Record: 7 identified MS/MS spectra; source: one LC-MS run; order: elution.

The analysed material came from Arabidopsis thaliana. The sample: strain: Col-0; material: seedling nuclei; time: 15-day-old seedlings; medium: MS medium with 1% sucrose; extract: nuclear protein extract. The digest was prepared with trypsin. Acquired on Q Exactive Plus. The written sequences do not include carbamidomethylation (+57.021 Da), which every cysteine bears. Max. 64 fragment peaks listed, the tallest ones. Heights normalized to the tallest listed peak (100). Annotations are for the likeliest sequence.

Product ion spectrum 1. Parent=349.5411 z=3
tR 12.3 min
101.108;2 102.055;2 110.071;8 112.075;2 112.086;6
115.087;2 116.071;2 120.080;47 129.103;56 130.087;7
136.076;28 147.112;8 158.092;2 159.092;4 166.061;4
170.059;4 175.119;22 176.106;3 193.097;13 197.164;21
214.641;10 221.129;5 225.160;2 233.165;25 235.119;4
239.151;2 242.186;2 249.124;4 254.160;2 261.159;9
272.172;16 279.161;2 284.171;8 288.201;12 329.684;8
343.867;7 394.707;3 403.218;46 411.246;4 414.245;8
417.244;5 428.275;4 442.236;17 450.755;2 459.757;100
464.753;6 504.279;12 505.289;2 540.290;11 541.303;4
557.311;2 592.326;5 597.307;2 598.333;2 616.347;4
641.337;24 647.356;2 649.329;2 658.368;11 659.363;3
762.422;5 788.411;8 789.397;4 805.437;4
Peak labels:
175.119  y1+
272.172  y2+
428.275  y3+
214.641  y3++
557.311  y4+
279.161  y4++
658.368  y5+
329.684  y5++
805.437  y6+
403.218  y6++
459.757  y7++
242.186  b2+
158.092  y1-NH3+
254.160  y2-H2O+
411.246  y3-NH3+
540.290  y4-NH3+
641.337  y5-NH3+
788.411  y6-NH3+
394.707  y6-NH3++
450.755  y7-H2O++
225.160  b2-NH3+
101.108  a1+
343.867  parent-NH3+++
221.129  internal FT-CO
233.165  internal LF-CO
249.124  internal FT
261.159  internal LF
102.055  immonium E
112.086  immonium R-NH3
120.080  immonium F
Putative peptide: KLFTERPR
Probability: 0.99
Alternatives: nothing close
PTMs: none; Monoisotopic mass: 1045.6033 Da; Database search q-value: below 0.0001; Precursor neutral mass: 1045.601 Da

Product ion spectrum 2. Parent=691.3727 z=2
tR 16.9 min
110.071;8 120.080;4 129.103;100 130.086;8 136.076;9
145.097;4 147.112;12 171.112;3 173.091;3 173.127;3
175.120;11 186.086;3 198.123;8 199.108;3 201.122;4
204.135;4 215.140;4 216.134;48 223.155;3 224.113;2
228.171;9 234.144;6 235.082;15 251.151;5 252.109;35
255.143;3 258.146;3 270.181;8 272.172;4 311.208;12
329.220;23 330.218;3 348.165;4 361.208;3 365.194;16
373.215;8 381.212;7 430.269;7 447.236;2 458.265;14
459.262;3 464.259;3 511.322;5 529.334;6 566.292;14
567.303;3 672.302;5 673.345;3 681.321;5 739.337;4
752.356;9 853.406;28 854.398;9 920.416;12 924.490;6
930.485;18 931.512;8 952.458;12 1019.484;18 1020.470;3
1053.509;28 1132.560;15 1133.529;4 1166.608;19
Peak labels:
147.112  y1+
234.144  y2+
381.212  y3+
566.292  y5+
681.321  y6+
752.356  y7+
853.406  y8+
952.458  y9+
1053.509  y10+
1166.608  y11+
216.134  b2+
329.220  b3+
430.269  b4+
529.334  b5+
129.103  y1-H2O+
130.086  y1-NH3+
198.123  b2-H2O+
199.108  b2-NH3+
311.208  b3-H2O+
511.322  b5-H2O+
120.080  immonium F
Putative peptide: SKITVTADGQFSK
Probability: 0.99
Alternatives: nothing close
PTMs: none; Monoisotopic mass: 1380.7249 Da; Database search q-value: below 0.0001; Precursor neutral mass: 1380.731 Da

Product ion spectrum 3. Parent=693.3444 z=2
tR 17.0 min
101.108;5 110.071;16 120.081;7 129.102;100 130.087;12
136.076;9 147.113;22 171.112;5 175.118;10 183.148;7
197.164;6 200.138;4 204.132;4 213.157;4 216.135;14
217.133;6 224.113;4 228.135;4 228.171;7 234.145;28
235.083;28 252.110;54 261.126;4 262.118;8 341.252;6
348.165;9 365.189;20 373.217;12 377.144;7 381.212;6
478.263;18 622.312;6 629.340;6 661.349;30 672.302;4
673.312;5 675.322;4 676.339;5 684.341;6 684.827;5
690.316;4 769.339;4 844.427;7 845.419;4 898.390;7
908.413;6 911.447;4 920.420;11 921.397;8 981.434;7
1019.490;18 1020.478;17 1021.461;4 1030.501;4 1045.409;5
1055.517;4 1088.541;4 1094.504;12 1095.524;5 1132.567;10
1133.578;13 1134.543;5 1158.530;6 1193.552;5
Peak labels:
147.113  y1+
234.145  y2+
381.212  y3+
478.263  y4+
622.312  y6+
898.390  y8+
1158.530  y10+
228.171  b2+
341.252  b3+
908.413  b8+
129.102  y1-H2O+
130.087  y1-NH3+
216.135  y2-H2O+
981.434  y9-CH4SO+
1088.541  b10-CH4SO+
1134.543  b10-H2O+
101.108  a1+
684.341  parent-H2O++
684.827  parent-NH3++
120.081  immonium F
Putative peptide: KVLM[Oxidation]EM[Oxidation]GSPFSK
Probability: 0.99
Alternatives: nothing close
PTMs: oxidation on M4 and oxidation on M6; Monoisotopic mass: 1384.6731 Da; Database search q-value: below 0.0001; Protein match: Glutamate--glyoxylate aminotransferase 1 (GGAT1, Q9LR30); Precursor neutral mass: 1384.674 Da

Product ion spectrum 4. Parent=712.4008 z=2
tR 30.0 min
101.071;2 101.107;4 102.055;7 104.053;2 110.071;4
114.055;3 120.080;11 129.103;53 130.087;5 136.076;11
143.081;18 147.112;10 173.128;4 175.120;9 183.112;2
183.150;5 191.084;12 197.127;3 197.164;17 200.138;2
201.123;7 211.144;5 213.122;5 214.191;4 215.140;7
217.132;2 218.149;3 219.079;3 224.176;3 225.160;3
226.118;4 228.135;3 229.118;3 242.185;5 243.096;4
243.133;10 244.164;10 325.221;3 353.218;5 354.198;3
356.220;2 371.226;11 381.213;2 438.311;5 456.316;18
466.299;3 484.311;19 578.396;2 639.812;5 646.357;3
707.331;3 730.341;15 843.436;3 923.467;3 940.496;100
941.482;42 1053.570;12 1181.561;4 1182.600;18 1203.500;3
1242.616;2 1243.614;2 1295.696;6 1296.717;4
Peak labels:
175.120  y1+
730.341  y6+
843.436  y7+
940.496  y8+
1053.570  y9+
1182.600  y10+
1295.696  y11+
242.185  b2+
371.226  b3+
484.311  b4+
923.467  y8-NH3+
224.176  b2-H2O+
225.160  b2-NH3+
353.218  b3-H2O+
354.198  b3-NH3+
466.299  b4-H2O+
101.107  a1+
214.191  a2+
456.316  a4+
356.220  internal IEI
101.071  immonium Q
102.055  immonium E
Putative peptide: KIEIPLPNEQSR
Probability: 0.99
Alternatives: nothing close
PTMs: none; Monoisotopic mass: 1422.7831 Da; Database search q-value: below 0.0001; Precursor neutral mass: 1422.787 Da

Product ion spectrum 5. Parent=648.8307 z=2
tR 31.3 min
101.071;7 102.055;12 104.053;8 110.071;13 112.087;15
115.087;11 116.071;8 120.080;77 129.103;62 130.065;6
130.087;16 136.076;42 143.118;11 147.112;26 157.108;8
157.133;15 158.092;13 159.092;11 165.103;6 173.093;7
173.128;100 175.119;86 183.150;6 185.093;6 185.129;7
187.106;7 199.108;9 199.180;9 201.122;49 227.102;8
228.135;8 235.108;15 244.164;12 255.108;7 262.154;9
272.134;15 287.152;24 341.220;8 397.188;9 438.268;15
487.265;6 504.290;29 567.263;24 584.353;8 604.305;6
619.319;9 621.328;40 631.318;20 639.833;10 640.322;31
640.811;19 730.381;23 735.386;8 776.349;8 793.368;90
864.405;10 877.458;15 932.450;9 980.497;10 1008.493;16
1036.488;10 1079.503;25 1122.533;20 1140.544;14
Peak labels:
175.119  y1+
567.263  y4+
793.368  y6+
397.188  y6++
201.122  b2+
504.290  b4+
730.381  b6+
877.458  b7+
1008.493  b8+
1122.533  b9+
157.108  y1-H2O+
158.092  y1-NH3+
272.134  y2-NH3+
776.349  y6-NH3+
932.450  y7-NH3+
1079.503  y8-NH3+
487.265  b4-NH3+
173.128  a2+
980.497  a8+
639.833  parent-H2O++
640.322  parent-NH3++
199.108  internal PE-CO
227.102  internal PE
102.055  immonium E
104.053  immonium M
112.087  immonium R-NH3
120.080  immonium F
Putative peptide: SIFRPEFMNR
Probability: 0.99
Alternatives: nothing close
PTMs: none; Monoisotopic mass: 1295.6445 Da; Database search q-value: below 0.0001; Precursor neutral mass: 1295.647 Da

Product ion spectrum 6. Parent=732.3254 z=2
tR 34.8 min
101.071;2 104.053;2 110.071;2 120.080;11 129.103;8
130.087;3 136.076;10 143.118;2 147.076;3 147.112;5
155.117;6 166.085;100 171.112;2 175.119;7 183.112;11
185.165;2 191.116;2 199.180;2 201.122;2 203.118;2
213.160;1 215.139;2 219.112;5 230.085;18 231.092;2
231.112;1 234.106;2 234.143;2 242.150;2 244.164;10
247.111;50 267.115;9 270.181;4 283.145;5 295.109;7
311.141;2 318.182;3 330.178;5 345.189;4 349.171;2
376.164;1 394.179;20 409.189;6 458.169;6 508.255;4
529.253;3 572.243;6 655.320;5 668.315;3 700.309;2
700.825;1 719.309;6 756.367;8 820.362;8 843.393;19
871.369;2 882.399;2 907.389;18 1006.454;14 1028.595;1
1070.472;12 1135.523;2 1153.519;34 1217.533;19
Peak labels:
175.119  y1+
409.189  y3+
572.243  y4+
719.309  y5+
820.362  y6+
907.389  y7+
1070.472  y8+
1217.533  y9+
247.111  b2+
394.179  b3+
345.189  y3-CH4SO+
508.255  y4-CH4SO+
655.320  y5-CH4SO+
756.367  y6-CH4SO+
183.112  b2-CH4SO+
330.178  b3-CH4SO+
376.164  b3-H2O+
219.112  a2+
104.053  immonium M
120.080  immonium F
136.076  immonium Y
Putative peptide: VM[Oxidation]FYSTFYSM[Oxidation]R
Probability: 0.99
Alternatives: nothing close
PTMs: oxidation on M2 and oxidation on M10; Monoisotopic mass: 1462.6261 Da; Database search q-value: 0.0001; Precursor neutral mass: 1462.636 Da

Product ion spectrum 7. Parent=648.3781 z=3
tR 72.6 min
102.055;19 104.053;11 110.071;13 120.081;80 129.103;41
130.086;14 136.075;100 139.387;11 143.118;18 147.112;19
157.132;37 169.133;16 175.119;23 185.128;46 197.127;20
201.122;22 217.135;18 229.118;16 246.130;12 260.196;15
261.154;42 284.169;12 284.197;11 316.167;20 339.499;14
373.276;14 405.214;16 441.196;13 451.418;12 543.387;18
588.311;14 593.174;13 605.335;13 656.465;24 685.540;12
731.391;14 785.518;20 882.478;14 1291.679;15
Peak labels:
147.112  y1+
260.196  y2+
373.276  y3+
543.387  y5+
656.465  y6+
785.518  y7+
405.214  b3+
605.335  b5+
129.103  y1-H2O+
130.086  y1-NH3+
588.311  b5-NH3+
284.197  internal LGL
441.196  internal PVED
102.055  immonium E
136.075  immonium Y
Putative peptide: LYQLSPVEDLELGLLLK
Probability: 0.99
Alternatives: nothing close
PTMs: none; Monoisotopic mass: 1942.1027 Da; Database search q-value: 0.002; Precursor neutral mass: 1942.112 Da